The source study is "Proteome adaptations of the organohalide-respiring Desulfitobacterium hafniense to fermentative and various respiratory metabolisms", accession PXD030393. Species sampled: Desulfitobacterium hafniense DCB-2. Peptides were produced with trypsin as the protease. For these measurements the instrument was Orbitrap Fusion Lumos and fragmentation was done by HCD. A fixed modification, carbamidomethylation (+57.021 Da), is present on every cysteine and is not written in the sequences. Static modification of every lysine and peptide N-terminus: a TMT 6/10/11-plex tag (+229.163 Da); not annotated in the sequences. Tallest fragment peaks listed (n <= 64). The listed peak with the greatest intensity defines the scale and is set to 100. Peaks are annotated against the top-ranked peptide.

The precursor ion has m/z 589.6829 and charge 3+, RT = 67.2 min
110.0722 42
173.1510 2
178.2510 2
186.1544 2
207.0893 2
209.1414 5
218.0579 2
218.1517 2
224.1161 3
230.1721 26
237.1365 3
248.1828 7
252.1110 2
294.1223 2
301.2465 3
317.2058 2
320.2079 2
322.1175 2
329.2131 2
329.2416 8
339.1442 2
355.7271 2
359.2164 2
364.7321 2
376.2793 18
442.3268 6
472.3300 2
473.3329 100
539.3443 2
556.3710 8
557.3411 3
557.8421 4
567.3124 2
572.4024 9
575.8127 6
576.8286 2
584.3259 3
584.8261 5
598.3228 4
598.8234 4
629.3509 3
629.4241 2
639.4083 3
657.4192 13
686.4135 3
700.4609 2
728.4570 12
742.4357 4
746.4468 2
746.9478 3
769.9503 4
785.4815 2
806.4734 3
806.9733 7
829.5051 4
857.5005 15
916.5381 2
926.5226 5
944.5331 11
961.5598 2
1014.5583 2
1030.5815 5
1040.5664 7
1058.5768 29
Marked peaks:
- y2, 473.3329
- immonium H, 110.0722
- b8, 1058.5768
- cleaved tag, 230.1721
- y1, 376.2793
- b6, 857.5005
- b4, 657.4192
- b5, 728.4570
- b7, 944.5331
- y3, 572.4024
- b3, 556.3710
- b1, 329.2416
- b8-18, 1040.5664
- b2, 442.3268
- a8, 1030.5815
- int. HV-28, 209.1414
- b7-18, 926.5226
- b9^2 13C, 598.8234
- b9^2, 598.3228
- a6, 829.5051
- a1, 301.2465
- int. HV, 237.1365
- y5-17, 806.4734
- b4-18, 639.4083
- int. NH-28, 224.1161
- int. SNH, 339.1442
- a4, 629.4241
- a7, 916.5381
- b3-17, 539.3443
- int. NH, 252.1110
- a5, 700.4609
First choice: VLNTAESNHVPK, very high, 99%
Elemental formula: C72[13C]8H133N19[15N]2O23; Theoretical neutral mass: 1766.0092 Da; Error: +10.0 ppm; Share of listed intensity explained: 79%; Bond coverage: 11 of 11; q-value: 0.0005; Order taken from the database: none